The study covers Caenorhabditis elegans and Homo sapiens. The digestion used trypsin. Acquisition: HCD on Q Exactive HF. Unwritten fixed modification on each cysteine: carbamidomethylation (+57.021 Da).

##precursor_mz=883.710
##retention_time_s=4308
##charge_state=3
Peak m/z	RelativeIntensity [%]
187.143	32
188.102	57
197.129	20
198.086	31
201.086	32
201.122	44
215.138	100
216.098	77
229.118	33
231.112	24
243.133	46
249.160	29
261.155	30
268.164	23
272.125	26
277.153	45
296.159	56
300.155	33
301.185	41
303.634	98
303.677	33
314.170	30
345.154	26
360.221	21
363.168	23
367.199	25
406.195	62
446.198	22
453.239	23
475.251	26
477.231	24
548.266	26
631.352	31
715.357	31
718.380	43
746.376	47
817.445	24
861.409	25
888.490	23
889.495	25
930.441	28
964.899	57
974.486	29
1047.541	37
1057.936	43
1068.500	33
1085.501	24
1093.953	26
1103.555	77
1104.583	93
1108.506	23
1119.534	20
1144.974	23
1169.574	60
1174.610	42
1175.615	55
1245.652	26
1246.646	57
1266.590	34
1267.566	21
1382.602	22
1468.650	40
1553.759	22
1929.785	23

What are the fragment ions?
261.155 (y2 +NK); 360.221 (y3 +V); 475.251 (y4 +D); 631.352 (y5 +R); 746.376 (y6 +D); 861.409 (y7 +D); 974.486 (y8 +I); 1266.590 (y10 +YE); 1468.650 (y12 +SD); 964.899 (y16 2+); 1057.936 (y17 2+ +W); 216.098 (b2 +NT); 363.168 (b3 +F); 1085.501 (y9-H2O); 198.086 (b2-H2O); 345.154 (b3-H2O); 446.198 (b4-H2O); 188.102 (a2); 406.195 (internal YEI)

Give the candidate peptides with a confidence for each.
NTFTAWSDEESDYEIDDRDVNK
Estimated probability: 99%

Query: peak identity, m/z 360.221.
Ion y3 is the peak at m/z 360.221: the last 3 residues (VNK), charge 1+.

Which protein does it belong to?
La-related protein 1 (LARP1, Q6PKG0, Homo sapiens), residues 621 to 642.